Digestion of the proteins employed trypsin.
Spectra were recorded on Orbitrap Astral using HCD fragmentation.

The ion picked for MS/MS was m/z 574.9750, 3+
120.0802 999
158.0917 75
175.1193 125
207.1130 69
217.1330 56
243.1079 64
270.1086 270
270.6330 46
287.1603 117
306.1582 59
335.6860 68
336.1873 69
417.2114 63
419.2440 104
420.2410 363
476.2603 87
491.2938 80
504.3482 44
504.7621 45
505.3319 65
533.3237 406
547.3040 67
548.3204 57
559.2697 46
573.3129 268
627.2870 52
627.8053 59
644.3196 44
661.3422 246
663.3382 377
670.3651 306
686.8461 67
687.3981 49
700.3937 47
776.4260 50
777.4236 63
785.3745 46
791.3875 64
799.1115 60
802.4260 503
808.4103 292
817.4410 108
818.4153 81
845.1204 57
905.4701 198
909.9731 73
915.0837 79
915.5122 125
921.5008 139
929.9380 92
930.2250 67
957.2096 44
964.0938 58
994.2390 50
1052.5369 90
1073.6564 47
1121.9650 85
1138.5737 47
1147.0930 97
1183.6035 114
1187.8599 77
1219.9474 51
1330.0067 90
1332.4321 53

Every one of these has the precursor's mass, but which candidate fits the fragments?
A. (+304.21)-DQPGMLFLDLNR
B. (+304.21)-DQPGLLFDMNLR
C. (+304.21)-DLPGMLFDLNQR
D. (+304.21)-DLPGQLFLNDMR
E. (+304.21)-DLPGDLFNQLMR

Option E.

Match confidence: 0.99
Ions assigned:
imm(F): 120.0802
y1-NH3+: 158.0917
y1+: 175.1193
internal NQ: 243.1079
internal PGD: 270.1086
y2+: 306.1582
y3+: 419.2440
b1+: 420.2410
a2+: 505.3319
b2+: 533.3237
y4+: 547.3040
y5-NH3+: 644.3196
y5+: 661.3422
b4+: 687.3981
y6-NH3+: 791.3875
b5+: 802.4260
y6+: 808.4103
b6+: 915.5122
y7+: 921.5008
Probably mixed in: (+304.21)-WGDIEFPPPFGR/3 at m/z 574.64, with y4+ 476.2603, y5+ 573.3129, b3+ 663.3382, y6+ 670.3651, b4+ 776.4260, b5+ 905.4701, b6+ 1052.5369